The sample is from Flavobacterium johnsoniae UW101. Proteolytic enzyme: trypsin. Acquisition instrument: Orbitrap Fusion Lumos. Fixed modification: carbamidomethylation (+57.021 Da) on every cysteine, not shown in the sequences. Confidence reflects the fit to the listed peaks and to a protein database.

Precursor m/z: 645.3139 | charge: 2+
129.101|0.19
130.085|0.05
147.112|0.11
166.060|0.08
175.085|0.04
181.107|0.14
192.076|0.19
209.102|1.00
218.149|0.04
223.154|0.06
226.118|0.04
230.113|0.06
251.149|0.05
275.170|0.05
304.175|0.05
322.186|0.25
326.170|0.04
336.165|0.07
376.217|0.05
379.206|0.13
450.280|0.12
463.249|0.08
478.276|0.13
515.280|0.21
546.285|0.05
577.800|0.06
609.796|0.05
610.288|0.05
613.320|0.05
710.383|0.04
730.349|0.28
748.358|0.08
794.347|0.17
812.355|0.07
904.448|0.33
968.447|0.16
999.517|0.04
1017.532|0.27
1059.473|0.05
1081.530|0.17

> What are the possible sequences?
1) AHLGVW(ox)M(ox)STGAK | probable

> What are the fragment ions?
209.102 = b_2, 904.448 = y_9-CH4SO, 1017.532 = y_10-CH4SO, 322.186 = b_3, 129.101 = y_1-H2O, 1081.530 = y_10, 794.347 = y_7-H2O, 968.447 = y_9, 181.107 = a_2, 379.206 = b_4, 478.276 = b_5, 450.280 = a_5, 147.112 = y_1, 463.249 = y_5, 748.358 = y_7-CH4SO, 812.355 = y_7, 223.154 = HL-CO internal, 230.113 = TGA internal, 577.800 = y_11-CH4SO++, 304.175 = b_3-H2O, 613.320 = precursor-CH4SO++, 610.288 = y_6, 251.149 = HL internal, 546.285 = y_6-CH4SO, 376.217 = y_4, 130.085 = y_1-NH3, 275.170 = y_3, 609.796 = y_11++, 218.149 = y_2

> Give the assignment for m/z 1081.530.
The peak at m/z 1081.530 is assigned to y_10, which represents the last 10 residues (LGVWMSTGAK), charge 1+.